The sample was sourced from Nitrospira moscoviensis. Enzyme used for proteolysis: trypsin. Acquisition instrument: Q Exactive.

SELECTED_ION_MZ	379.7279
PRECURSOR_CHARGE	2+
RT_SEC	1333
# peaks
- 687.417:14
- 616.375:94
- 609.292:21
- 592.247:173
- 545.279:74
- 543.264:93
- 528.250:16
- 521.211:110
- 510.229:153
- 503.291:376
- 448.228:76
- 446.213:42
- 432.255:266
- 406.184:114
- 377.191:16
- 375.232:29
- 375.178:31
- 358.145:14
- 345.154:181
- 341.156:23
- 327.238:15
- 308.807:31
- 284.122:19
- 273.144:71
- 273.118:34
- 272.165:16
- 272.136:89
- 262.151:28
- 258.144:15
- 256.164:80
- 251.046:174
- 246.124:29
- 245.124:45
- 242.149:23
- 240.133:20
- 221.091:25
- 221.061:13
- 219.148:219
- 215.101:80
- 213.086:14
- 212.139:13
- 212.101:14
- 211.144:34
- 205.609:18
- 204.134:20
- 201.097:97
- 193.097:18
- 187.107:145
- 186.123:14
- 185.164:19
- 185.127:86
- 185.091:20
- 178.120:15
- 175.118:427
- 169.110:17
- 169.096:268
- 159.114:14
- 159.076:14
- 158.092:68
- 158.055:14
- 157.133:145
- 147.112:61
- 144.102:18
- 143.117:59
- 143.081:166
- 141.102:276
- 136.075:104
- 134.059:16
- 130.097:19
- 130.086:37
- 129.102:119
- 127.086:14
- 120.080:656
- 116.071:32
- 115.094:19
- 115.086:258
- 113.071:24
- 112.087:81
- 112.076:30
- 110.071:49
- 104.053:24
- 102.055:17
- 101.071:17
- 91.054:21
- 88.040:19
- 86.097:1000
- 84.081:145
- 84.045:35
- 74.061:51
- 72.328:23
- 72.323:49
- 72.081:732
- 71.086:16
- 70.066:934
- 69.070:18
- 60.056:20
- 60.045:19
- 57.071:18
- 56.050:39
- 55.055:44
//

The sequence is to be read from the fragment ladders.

The precursor appears at m/z 379.7279 with charge 2+; its neutral mass is 757.441 Da.

y ions: C-terminus first, starting mass water plus a proton (19.018):
y1 175.118: +156.100 = R
y2 262.151: +87.033 = S
y3 375.232: +113.081 = L/I
y4 432.255: +57.023 = G
y5 503.291: +71.036 = A
y6 616.375: +113.084 = L/I
y7 687.417: +71.042 = A
From the last y ion to the whole peptide (MH+): 71.03 = A

b series, N-terminal residue first, counted from a proton (1.007):
b2 143.081: +142.074 = perhaps A + A
b3 256.164: +113.083 = L/I

The peptide in the match is AALAGLSR, at 757.445 Da by calculation. Caveat: nothing in these steps tells L from I.

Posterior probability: 99%
Labelled peaks:
  60.045 imm(S)
  86.097 imm(L/I)
  112.087 imm(R-NH3)
  115.086 a_2
  143.081 b_2
  158.092 y_1-NH3
  175.118 y_1
  240.133 internal GLS-H2O
  242.149 internal LAG
  245.124 y_2-NH3
  256.164 b_3
  258.144 internal GLS
  262.151 y_2
  375.232 y_3
  432.255 y_4
  503.291 y_5
  616.375 y_6
  687.417 y_7